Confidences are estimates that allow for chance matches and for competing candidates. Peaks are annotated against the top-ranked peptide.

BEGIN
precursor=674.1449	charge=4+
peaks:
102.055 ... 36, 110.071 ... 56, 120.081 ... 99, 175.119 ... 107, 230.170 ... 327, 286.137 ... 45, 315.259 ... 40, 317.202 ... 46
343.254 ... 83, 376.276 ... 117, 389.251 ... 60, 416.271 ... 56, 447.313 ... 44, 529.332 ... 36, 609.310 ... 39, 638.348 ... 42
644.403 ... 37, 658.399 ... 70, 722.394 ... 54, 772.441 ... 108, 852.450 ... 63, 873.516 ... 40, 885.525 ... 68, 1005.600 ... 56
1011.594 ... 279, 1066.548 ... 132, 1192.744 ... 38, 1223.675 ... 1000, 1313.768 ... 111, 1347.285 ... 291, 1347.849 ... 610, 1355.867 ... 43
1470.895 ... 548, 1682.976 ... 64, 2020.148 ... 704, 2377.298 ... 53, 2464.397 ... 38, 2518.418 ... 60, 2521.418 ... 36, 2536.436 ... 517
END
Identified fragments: 1223.675 = y8; 1470.895 = b9; 230.170 = whole tag; 1347.285 = precursor^2+; 1011.594 = y6; 772.441 = b5; 175.119 = y1; 120.081 = imm F; 658.399 = b4; 885.525 = b6; 1682.976 = b11; 416.271 = b2; 317.202 = b1; 1355.867 = b8; 102.055 = imm E
Rank 1: [+229.1629]-SVLENLIK[+229.1629]DPDK[+229.1629]FQFGR (confidence 0.99)
Modifications: a TMT 6/10/11-plex tag on the N-terminus, a TMT 6/10/11-plex tag on K8 and a TMT 6/10/11-plex tag on K12
Bonds covered: 9 of 16
Protein: Unconventional myosin-Vb (MYO5B, Q9ULV0)
Taxon: Homo sapiens
Precursor neutral mass: 2692.550 Da

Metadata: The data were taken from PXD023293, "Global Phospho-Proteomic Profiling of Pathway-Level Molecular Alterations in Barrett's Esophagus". The origin of the sample is Homo sapiens. Experimental condition: material: esophageal biopsy; multiplexed: Barrett's esophagus, paired adjacent normal and non-Barrett's control biopsies. Proteins were subjected to digestion with trypsin. Tandem mass spectra were obtained on Q Exactive HF-X. Processing: isotope clusters collapsed and converted to charge 1; other peaks left as measured.